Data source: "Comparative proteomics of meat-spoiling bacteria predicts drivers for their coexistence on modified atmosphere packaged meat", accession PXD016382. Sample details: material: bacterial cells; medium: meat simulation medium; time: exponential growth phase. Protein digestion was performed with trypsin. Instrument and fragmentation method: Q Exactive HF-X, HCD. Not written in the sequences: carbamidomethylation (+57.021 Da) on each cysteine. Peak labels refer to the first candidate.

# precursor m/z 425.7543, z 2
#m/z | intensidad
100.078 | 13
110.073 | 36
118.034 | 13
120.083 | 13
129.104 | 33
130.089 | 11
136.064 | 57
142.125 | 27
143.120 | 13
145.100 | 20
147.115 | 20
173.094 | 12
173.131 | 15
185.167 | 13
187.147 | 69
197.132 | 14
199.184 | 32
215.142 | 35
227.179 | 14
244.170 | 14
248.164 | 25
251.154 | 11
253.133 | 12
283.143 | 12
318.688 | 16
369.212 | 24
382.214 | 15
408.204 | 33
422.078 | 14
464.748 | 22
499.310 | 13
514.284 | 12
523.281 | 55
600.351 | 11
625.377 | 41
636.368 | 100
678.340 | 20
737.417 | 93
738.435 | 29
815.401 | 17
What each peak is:
ion	m/z
y2 +PH	253.133
y4 +NR	523.281
y5 +I	636.368
y5++	318.688
y6 +T	737.417
y6++	369.212
b2 +IT	215.142
b2-H2O	197.132
a2	187.147
immonium H	110.073
Peptide call: ITINRPH
Reliability: 0.90
Mods: none | Formula: C37H63N13O10 | Calculated mass: 849.4821 Da | Mass error: +14.0 ppm | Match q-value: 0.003 | Protein: 1,4-dihydroxy-2-naphthoyl-CoA synthase (menB, A0A1D2LP08) | Taxon: Brochothrix thermosphacta | Residues the ladder does not order: N4-R5, P6-H7